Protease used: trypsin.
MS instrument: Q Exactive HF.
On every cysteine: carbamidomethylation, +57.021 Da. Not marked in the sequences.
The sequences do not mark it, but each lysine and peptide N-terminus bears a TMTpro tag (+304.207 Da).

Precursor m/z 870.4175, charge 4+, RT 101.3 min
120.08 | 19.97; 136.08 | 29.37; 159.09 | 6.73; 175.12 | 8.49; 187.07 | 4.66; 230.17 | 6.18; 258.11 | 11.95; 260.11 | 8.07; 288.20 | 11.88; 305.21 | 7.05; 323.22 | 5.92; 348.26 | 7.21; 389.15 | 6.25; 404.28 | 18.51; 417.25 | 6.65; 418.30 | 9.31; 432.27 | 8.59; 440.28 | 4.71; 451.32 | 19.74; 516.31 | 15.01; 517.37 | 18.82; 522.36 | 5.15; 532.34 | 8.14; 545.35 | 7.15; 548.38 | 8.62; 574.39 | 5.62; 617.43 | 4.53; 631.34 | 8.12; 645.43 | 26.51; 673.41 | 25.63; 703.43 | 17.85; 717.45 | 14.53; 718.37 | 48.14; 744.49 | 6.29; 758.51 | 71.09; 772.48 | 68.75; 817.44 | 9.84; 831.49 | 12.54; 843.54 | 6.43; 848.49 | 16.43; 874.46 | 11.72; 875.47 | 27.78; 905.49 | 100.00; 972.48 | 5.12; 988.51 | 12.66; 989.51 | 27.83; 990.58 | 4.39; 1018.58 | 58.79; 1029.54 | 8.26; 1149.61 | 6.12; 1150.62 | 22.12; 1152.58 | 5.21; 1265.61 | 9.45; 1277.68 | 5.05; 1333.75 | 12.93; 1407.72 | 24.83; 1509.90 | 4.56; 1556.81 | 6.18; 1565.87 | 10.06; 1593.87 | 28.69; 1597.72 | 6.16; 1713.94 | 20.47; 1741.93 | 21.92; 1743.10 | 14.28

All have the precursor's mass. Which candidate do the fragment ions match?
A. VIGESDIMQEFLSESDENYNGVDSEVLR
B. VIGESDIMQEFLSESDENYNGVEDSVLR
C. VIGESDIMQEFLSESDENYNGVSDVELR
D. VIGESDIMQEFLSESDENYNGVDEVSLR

Answer: C
b and y ions with a match: 16 for A, 15 for B, 18 for C and 15 for D.

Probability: 99%
Peak assignments:
905.49  b6
1018.58  b7
718.37  y6
136.08  immonium Y
120.08  immonium F
517.37  b2
404.28  b1
703.43  b4
516.31  y4
988.51  y9
288.20  y2
874.46  y8
817.44  y7
1265.61  y11
175.12  y1
631.34  y5
305.21  intact tag
417.25  y3
389.15  internal-MQE
1149.61  b8
574.39  b3
1277.68  b9
990.58  a7